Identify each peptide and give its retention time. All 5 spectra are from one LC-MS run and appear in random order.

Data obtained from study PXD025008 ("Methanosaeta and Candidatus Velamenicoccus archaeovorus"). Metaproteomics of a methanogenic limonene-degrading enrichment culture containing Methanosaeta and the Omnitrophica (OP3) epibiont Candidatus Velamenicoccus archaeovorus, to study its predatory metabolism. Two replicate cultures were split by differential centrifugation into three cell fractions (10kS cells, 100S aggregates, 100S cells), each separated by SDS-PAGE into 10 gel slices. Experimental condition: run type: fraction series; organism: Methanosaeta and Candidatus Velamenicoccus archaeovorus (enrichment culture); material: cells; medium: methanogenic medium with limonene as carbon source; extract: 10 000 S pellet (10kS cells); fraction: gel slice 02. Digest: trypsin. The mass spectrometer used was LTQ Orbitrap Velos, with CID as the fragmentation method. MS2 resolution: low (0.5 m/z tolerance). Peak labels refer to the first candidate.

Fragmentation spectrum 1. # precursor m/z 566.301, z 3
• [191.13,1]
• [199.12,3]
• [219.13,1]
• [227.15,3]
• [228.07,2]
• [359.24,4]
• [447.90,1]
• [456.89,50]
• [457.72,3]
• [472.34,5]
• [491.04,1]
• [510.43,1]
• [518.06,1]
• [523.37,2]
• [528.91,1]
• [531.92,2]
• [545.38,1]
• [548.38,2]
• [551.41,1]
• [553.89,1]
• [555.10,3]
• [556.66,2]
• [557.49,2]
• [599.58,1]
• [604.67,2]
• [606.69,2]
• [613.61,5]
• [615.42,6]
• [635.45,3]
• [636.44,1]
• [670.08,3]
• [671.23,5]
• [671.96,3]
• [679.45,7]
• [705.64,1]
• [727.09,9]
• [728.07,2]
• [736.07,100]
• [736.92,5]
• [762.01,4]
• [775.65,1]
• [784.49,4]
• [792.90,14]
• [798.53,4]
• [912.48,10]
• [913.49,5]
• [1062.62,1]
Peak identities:
mz,ion
359.24,y3 +ALR
472.34,y4 +L
635.45,y5 +Y
798.53,y6 +Y
456.89,y7 2+ +D
671.23,y11 2+
736.07,y12 2+ +E
792.90,y13 2+ +I
227.15,b2 +LI
784.49,b7
670.08,b11 2+
762.01,b13 2+ +AL
727.09,y12-H2O 2+
199.12,a2
636.44,y5 13C
Rank 1: LIEDNKADYYLALR (99%)
RT (min): 48.5

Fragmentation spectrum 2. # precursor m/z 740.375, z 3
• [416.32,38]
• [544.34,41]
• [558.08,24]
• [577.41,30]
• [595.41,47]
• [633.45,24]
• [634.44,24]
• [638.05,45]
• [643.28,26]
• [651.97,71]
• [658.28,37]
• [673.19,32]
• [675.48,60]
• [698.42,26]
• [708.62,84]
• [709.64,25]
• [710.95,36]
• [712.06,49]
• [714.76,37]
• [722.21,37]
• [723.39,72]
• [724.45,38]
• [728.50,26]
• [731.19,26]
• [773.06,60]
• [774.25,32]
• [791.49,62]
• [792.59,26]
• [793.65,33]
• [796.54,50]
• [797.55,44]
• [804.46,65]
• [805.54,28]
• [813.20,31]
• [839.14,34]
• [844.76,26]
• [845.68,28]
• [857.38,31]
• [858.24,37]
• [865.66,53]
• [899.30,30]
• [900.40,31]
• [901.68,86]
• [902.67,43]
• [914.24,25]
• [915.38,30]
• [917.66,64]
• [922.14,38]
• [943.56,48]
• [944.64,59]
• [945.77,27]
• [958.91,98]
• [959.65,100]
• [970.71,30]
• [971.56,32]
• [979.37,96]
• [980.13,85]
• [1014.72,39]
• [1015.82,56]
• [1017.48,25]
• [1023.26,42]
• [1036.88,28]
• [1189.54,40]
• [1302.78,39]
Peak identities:
mz,ion
416.32,y3 +LQR
544.34,y4 +Q
675.48,y5 +M
804.46,y6 +E
917.66,y7 +L
865.66,y15 2+
922.14,y16 2+ +L
577.41,b5
791.49,b7 +DV
595.41,b11 2+
1302.78,b12 +I
651.97,b12 2+
708.62,b13 2+ +L
773.06,b14 2+ +E
1023.26,b18 2+
970.71,y17-H2O 2+
792.59,b7 13C
805.54,y6 13C
Rank 1: NFDLSDVQAQAILEMQLQR (99%)
RT (min): 74.5

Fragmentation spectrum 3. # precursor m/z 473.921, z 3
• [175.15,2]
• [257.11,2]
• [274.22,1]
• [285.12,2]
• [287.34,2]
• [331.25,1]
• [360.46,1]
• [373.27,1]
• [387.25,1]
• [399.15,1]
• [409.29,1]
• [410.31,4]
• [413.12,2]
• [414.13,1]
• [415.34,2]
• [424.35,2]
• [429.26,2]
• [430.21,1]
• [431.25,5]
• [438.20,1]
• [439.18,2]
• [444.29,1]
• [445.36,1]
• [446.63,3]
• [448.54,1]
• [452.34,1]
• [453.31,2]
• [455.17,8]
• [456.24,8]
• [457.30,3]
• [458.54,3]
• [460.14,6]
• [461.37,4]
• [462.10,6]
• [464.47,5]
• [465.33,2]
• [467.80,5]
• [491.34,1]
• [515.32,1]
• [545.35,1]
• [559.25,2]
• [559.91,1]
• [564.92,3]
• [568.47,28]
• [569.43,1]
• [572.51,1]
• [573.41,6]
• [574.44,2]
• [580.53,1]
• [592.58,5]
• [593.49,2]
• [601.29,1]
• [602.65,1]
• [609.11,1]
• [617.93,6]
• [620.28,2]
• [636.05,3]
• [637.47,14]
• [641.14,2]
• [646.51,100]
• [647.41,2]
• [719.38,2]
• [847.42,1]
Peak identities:
mz,ion
460.14,y4
573.41,y5 +L
287.34,y5 2+
446.63,y8 2+ +DGF
568.47,y10 2+ +DK
617.93,y11 2+ +V
646.51,y12 2+ +G
455.17,y13 3+ +A
424.35,b9 2+
415.34,b9-H2O 2+
637.47,b13 2+ or y12-H2O 2+
574.44,y5 13C
Rank 1: GAGVDKDGFLEALK (99%)
RT (min): 48.2

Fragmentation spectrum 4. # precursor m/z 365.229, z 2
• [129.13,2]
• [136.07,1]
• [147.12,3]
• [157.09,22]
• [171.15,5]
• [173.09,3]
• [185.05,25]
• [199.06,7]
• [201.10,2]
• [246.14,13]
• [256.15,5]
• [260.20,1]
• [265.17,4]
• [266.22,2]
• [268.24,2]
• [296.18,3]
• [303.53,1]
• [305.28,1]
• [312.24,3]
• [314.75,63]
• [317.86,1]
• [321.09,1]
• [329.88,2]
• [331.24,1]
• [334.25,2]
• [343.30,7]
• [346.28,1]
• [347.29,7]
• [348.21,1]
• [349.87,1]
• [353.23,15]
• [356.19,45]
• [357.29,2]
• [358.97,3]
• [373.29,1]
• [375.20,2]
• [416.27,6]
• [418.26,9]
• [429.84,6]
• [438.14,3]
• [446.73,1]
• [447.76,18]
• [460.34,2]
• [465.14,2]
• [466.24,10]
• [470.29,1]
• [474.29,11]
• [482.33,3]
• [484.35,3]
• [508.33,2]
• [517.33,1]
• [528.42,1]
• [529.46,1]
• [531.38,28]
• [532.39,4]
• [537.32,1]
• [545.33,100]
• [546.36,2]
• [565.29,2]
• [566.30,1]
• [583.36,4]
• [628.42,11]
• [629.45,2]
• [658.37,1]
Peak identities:
mz,ion
147.12,y1 +K
246.14,y2 +V
474.29,y4 +VE
545.33,y5 +A
185.05,b2 +AL
256.15,b3 +A
484.35,b5 +VE
583.36,b6 +V
466.24,b5-H2O
565.29,b6-H2O
157.09,a2
356.19,precursor-H2O 2+
546.36,y5 13C
Rank 1: ALAVEVK (99%)
RT (min): 21.2

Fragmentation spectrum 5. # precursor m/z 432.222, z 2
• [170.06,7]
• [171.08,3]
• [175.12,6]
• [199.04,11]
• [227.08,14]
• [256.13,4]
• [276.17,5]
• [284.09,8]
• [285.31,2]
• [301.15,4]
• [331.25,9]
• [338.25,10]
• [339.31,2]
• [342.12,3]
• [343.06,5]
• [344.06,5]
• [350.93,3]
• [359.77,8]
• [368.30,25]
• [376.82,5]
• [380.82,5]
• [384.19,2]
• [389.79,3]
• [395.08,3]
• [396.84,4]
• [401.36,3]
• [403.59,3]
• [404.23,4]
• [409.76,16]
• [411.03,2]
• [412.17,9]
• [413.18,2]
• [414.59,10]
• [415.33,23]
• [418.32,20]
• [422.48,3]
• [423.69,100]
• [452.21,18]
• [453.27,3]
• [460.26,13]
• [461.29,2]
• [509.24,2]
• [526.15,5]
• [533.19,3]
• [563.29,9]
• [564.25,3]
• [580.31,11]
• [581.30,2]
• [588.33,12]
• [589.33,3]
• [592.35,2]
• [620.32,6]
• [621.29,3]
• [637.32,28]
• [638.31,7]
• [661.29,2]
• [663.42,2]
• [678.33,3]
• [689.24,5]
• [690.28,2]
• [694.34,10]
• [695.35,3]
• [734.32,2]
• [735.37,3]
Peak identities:
mz,ion
175.12,y1 +R
331.25,y3 +GV
460.26,y4 +E
588.33,y5 +Q
735.37,y6 +F
368.30,y6 2+
276.17,b3 +AGF
404.23,b4 +Q
533.19,b5 +E
689.24,b7 +GV
423.69,precursor-H2O 2+
461.29,y4 13C
589.33,y5 13C
690.28,b7 13C
Rank 1: AGFQEGVR (99%)
RT (min): 18.0